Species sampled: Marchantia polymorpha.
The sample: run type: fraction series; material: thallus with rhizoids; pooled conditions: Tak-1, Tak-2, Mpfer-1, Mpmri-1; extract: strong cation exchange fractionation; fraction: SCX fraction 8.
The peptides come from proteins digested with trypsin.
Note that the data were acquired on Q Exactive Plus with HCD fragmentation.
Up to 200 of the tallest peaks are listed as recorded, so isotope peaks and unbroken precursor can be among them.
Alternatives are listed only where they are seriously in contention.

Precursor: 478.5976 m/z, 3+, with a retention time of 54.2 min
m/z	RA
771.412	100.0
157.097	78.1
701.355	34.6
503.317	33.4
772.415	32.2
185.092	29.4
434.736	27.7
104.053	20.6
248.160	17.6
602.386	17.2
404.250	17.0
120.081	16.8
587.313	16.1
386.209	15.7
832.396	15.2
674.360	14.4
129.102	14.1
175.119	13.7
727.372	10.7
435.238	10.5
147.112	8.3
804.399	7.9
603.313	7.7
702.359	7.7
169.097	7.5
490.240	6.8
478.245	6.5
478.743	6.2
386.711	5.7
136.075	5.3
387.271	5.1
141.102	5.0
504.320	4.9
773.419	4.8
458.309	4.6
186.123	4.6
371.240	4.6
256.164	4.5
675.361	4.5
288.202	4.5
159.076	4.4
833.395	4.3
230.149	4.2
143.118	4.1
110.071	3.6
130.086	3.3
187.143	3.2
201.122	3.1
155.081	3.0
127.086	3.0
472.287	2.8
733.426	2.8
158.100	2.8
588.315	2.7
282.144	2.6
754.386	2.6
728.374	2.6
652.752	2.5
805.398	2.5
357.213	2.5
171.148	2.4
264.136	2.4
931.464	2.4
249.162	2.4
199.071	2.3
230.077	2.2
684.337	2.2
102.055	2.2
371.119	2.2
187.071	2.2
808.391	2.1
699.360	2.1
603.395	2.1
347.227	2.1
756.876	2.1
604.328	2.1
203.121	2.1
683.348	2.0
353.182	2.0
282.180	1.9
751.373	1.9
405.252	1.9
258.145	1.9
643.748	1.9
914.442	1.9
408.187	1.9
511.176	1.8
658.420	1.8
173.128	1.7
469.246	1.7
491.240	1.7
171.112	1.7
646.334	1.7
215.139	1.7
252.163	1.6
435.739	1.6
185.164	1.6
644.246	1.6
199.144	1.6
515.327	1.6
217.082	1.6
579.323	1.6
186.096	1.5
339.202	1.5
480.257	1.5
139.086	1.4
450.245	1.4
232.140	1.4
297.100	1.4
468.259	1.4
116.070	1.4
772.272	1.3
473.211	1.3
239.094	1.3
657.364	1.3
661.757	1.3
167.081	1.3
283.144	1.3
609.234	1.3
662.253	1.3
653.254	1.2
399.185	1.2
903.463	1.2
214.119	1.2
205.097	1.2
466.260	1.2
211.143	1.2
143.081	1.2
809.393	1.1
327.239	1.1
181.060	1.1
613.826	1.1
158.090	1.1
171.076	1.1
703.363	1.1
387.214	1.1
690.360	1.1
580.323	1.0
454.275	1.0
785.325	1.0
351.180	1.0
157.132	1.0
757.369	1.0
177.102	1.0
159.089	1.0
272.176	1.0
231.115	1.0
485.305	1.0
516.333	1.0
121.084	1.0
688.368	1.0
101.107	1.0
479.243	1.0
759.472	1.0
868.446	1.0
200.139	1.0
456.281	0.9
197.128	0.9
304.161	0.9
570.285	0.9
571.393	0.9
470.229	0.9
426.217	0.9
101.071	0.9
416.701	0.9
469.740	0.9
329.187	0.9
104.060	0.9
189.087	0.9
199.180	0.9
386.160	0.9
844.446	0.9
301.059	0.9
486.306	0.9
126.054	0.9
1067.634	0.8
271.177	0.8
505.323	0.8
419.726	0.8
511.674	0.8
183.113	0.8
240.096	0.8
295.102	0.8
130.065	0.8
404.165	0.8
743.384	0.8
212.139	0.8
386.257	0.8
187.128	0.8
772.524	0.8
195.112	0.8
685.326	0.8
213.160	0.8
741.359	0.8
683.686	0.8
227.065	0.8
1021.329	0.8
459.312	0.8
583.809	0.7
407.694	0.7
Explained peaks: 147.112 [y1+] | 248.160 [y2+] | 347.227 [y3+] | 404.250 [y4+] | 503.317 [y5+] | 252.163 [y5++] | 602.386 [y6+] | 733.426 [y7+] | 371.240 [b3+] | 186.123 [b3++] | 472.287 [b4+] | 587.313 [b5+] | 701.355 [b6+] | 351.180 [b6++] | 832.396 [b7+] | 416.701 [b7++] | 931.464 [b8+] | 129.102 [y1-H2O+] | 130.086 [y1-NH3+] | 230.149 [y2-H2O+] | 116.070 [y2-NH3++] | 485.305 [y5-H2O+] | 454.275 [b4-H2O+] | 570.285 [b5-NH3+] | 683.348 [b6-H2O+] | 407.694 [b7-H2O++] | 408.187 [b7-NH3++] | 914.442 [b8-NH3+] | 804.399 [a7+] | 903.463 [a8+] | 256.164 [int VVG] | 258.145 [int GVT] | 357.213 [int VGVT] | 101.107 [immonium K] | 104.053 [immonium M] | 249.162 [y2+ M+1] | 405.252 [y4+ M+1] | 504.320 [y5+ M+1] | 505.323 [y5+ M+2] | 588.315 [b5+ M+1] | 603.395 [y6+ M+1] | 702.359 [b6+ M+1] | 703.363 [b6+ M+2] | 805.398 [a7+ M+1] | 833.395 [b7+ M+1]
ID: RTLTDNMVVGVTK
Match confidence: 99%
Mods: none; Elemental formula: C60H108N18O20S; Theoretical neutral mass: 1432.7708 Da; Error: +0.1 ppm; Bond coverage: 10 of 12; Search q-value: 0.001; Cleavage: one end was not made by the enzyme; Residues the ladder does not order: R1-L3